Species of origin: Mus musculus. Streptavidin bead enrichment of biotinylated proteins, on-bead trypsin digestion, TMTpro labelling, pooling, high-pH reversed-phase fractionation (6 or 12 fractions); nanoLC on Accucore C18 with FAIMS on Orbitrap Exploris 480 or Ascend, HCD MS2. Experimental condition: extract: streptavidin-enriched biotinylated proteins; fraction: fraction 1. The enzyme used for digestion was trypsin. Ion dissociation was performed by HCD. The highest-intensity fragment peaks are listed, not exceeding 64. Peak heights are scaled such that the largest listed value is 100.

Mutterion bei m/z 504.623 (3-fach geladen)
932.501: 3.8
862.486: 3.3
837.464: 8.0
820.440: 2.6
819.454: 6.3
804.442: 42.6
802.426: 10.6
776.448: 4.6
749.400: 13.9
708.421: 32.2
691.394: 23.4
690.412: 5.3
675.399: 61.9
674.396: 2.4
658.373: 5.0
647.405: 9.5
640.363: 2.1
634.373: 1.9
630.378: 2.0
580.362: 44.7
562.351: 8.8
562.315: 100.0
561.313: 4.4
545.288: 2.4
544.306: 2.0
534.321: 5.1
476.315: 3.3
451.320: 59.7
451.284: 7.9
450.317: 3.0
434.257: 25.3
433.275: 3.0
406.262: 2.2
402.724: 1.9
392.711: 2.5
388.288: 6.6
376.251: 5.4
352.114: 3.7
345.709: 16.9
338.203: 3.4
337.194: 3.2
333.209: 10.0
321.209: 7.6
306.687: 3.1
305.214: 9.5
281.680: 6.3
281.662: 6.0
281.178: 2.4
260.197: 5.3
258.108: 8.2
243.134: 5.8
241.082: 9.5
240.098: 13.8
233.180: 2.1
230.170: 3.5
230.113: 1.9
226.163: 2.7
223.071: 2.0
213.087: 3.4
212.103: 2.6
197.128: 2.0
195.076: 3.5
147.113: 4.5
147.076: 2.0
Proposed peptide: [TMTpro]-EQLEQEK[TMTpro]
Assignment confidence: 0.99
Modified residues: a TMTpro tag on the N-terminus and a TMTpro tag on K7 | Theoretical neutral mass: 1510.8488 Da | Bonds covered: 6 of 6 | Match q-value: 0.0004 | Protein: Eukaryotic translation initiation factor 4 gamma 2 (Eif4g2, Q62448) | Stretches of unproven order: none
Peak annotations:
451.320,y1
226.163,y1++
580.362,y2
708.421,y3
837.464,y4
434.257,b1
562.315,b2
675.399,b3
804.442,b4
932.501,b5
562.351,y2-H2O
281.680,y2-H2O++
690.412,y3-H2O
691.394,y3-NH3
345.709,y3-H2O++
819.454,y4-H2O
820.440,y4-NH3
544.306,b2-H2O
545.288,b2-NH3
658.373,b3-NH3
406.262,a1
534.321,a2
647.405,a3
776.448,a4
230.113,internal EQ-CO
240.098,internal EQ-H2O
243.134,internal LE
258.108,internal EQ
305.214,cleaved tag